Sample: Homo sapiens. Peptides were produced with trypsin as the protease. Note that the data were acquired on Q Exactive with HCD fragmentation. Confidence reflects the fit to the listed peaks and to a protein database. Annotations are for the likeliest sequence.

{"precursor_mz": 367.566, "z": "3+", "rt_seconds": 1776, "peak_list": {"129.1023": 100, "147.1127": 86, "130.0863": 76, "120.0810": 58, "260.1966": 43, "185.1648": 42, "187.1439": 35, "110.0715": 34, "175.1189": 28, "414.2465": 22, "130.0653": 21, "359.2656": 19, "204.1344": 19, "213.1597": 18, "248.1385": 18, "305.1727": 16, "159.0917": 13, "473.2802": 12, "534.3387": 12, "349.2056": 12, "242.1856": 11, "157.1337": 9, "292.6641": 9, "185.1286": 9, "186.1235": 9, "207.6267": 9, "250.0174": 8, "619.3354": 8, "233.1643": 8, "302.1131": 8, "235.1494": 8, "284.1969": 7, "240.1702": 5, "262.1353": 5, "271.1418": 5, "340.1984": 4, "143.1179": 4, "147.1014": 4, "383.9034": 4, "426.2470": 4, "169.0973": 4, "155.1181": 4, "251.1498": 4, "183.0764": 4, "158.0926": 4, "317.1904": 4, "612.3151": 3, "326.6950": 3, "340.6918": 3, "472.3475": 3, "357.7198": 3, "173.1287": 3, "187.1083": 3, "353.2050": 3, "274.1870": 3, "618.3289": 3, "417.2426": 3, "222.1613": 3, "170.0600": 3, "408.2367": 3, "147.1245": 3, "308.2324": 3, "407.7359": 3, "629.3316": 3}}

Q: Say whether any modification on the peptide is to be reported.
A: No modification to report.

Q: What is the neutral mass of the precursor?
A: (m/z − 1.00728) × 3 = 1099.676 Da.

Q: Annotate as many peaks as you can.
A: [(147.11, "y1+"), (260.20, "y2+"), (359.27, "y3+"), (472.35, "y4+"), (129.10, "b2++"), (130.09, "y1-NH3+"), (242.19, "y2-H2O+"), (240.17, "b2-NH3+"), (426.25, "b3-NH3+"), (271.14, "b4-NH3++"), (612.32, "b5-NH3+"), (157.13, "int. AL-CO"), (185.13, "int. AL"), (185.16, "int. LV-CO"), (213.16, "int. LV"), (284.20, "int. ALV"), (302.11, "int. WD"), (159.09, "immonium W")]

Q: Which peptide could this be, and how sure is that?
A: KKWDALVIK (firm)

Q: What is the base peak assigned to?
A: The ion b2++ gives the peak at m/z 129.1023; it corresponds to the first 2 residues (KK), charge 2+.